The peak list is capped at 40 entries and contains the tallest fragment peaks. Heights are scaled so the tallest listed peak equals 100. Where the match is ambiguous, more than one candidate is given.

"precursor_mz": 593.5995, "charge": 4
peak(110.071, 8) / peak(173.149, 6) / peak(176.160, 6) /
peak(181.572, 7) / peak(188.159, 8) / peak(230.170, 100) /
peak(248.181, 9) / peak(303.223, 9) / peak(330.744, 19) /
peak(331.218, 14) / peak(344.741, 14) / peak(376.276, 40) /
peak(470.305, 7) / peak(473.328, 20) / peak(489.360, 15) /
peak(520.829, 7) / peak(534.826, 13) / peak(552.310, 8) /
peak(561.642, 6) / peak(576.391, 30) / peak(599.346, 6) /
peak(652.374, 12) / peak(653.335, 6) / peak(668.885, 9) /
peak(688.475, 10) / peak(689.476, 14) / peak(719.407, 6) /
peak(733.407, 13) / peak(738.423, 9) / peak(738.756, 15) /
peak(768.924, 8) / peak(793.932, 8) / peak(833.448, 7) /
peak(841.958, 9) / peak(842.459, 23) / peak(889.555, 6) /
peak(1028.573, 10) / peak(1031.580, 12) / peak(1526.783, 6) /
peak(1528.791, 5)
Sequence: [TMT6plex]-TK[TMT6plex]PPGEEREAEISLK[TMT6plex]
Conf.: confident
Modifications: a TMT 6/10/11-plex tag on the N-terminus, a TMT 6/10/11-plex tag on K2 and a TMT 6/10/11-plex tag on K15 | Chemical formula: C96[13C]12H182N23[15N]3O32 | Error: -1.6 ppm | Share of listed intensity explained: 69% | Bonds covered: 11 of 14 | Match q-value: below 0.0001 | Organism: Mus musculus | Measured neutral mass: 2370.369 Da | Order taken from the database: P4-G5, R8-E9, A10-E11
Labelled peaks:
230.170: whole tag
303.223: a(1)
331.218: b(1)
344.741: b(2)^2
376.276: y(1)
470.305: b(5)^2
489.360: y(2)
534.826: b(6)^2
561.642: b(11)^3
576.391: y(3)
599.346: b(7)^2
652.374: y(9)^2
668.885: b(8)-NH3^2
688.475: b(2)
689.476: y(4)
733.407: b(9)-NH3^2
768.924: b(10)-NH3^2
793.932: y(12)^2
833.448: b(11)-NH3^2
841.958: b(11)^2
842.459: y(13)^2
889.555: y(6)

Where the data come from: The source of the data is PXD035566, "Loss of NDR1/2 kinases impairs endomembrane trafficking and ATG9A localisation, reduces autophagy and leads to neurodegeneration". The analysed material came from Mus musculus. Enzyme used for proteolysis: trypsin. Acquisition: HCD on Orbitrap Eclipse.